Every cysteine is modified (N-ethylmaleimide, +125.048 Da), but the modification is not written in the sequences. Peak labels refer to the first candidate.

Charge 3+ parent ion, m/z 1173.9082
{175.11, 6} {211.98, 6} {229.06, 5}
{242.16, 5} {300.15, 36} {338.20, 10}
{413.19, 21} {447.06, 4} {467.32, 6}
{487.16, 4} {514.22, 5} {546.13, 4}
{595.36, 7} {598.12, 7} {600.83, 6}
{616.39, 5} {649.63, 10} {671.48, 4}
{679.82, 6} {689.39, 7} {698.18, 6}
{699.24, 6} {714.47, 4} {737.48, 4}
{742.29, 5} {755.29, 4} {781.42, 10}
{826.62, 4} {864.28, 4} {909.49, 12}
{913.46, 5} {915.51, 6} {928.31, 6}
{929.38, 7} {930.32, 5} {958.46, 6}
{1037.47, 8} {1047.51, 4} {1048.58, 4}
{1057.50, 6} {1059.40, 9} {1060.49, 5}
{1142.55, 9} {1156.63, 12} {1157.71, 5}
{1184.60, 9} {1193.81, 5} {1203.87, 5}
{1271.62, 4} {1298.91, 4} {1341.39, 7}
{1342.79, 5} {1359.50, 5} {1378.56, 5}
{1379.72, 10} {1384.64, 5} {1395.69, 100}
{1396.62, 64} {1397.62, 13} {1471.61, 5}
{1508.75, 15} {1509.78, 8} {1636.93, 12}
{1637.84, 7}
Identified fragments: 175.11 y1 +R, 338.20 y2 +Y, 467.32 y3 +E, 595.36 y4 +Q, 781.42 y6 +SV, 909.49 y7 +Q, 1037.47 y8 +Q, 1184.60 y9 +F, 649.63 y10^2+ +N, 1395.69 y11 +P, 1508.75 y12 +L, 1636.93 y13 +Q, 300.15 b3 +DAI, 413.19 b4 +I, 514.22 b5 +T, 742.29 b6 +C, 1471.61 b12, 1378.56 y11-17, 1396.62 y11 isotope, 1509.78 y12 isotope, 1637.84 y13 isotope
First choice: DAIITCNPEEFIVEALQLPNFQQSVQEYR
Match probability: 99%
Calculated mass: 3518.7028 Da; Explained intensity: 59%; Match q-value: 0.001; Protein match: Zinc phosphodiesterase ELAC protein 2 (ELAC2, Q9BQ52); Precursor neutral mass: 3518.703 Da

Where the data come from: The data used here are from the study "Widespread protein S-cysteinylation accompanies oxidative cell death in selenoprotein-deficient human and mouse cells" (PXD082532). The study covers Homo sapiens and Mus musculus. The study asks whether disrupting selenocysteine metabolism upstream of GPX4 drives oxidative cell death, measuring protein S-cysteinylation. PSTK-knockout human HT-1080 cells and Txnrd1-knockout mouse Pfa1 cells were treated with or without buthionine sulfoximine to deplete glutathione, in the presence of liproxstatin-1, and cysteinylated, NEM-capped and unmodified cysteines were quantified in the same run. Conditions of this sample: extract: in-gel tryptic digest. enzyme=trypsin. Measured on Orbitrap Fusion Lumos (HCD). Low-resolution MS/MS; allow 0.5 m/z on fragment masses.